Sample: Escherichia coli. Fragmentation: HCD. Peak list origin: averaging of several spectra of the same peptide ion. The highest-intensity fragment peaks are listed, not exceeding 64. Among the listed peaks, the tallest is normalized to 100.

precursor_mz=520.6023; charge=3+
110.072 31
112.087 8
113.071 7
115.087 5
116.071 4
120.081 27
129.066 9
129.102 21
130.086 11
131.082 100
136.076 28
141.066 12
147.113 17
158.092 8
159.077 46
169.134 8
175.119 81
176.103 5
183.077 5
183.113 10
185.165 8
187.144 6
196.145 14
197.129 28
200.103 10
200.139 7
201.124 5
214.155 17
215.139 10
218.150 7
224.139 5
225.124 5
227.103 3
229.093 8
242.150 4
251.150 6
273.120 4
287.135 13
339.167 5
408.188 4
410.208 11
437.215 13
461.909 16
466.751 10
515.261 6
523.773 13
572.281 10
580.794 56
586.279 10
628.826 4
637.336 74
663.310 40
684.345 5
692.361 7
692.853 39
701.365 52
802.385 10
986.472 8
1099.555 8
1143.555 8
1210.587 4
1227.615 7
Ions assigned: y1 +R (175.119), y3 +FD (437.215), y5 +PE (663.310), y6++ +R (410.208), y7++ +I (466.751), y8++ +N (523.773), y9++ +N (580.794), y10++ +I (637.336), y11++ +Q (701.365), b2 +SA (159.077), b3 +Q (287.135), y1-NH3 (158.092), y2-NH3 (273.120), y6-NH3 (802.385), y8-NH3++ (515.261), y9-NH3 (1143.555), y9-NH3++ (572.281), y10-NH3++ (628.826), y11-H2O++ (692.361), y11-NH3++ (692.853), b2-H2O (141.066), b12-H2O++ (684.345), a2 (131.082), internal AQ (200.103), internal QI-CO (214.155), internal PE (227.103), internal NN (229.093), internal QI (242.150), immonium R-NH3 (112.087), immonium F (120.081)
Candidate peptides:
  SAQINNIRPEFDR (0.99)
Modified residues: none
Theoretical neutral mass: 1558.7852 Da
Matched intensity: 68%
Cleavages seen: 9 of 12
Order not fixed by the main ion series: S1-A2, P9-E10, F11-D12